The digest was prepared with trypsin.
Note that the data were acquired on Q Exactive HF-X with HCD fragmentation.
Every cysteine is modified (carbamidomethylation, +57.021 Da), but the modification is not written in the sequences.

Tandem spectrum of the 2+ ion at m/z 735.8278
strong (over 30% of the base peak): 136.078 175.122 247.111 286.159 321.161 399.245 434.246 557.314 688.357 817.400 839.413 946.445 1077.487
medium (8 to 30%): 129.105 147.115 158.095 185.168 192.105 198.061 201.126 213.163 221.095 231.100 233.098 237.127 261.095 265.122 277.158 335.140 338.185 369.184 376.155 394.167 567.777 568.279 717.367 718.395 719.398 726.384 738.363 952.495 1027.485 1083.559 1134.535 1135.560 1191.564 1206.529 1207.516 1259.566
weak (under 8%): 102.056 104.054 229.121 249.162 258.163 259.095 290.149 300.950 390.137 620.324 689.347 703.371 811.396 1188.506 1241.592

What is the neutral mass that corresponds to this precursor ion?
The value is 1469.641 Da, the product of (m/z − 1.00728) and 2.

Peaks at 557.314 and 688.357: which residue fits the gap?
Here the gap is 131.043, a match for methionine (M) with its residue mass of 131.040.

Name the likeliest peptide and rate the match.
YTEMEEMPAVDR
ID confidence: 99%
Alternative assignments: nothing close

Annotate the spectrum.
[(102.056, "E immonium"), (104.054, "M immonium"), (136.078, "Y immonium"), (158.095, "y1-NH3"), (175.122, "y1"), (231.100, "internal-TE"), (233.098, "internal-EM-CO"), (237.127, "a2"), (247.111, "b2-H2O"), (259.095, "internal-EE"), (261.095, "internal-EM"), (265.122, "b2"), (290.149, "y2"), (376.155, "b3-H2O"), (390.137, "internal-EME"), (394.167, "b3"), (557.314, "y5"), (688.357, "y6"), (817.400, "y7"), (946.445, "y8"), (1077.487, "y9"), (1206.529, "y10")]

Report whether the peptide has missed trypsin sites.
No missed sites.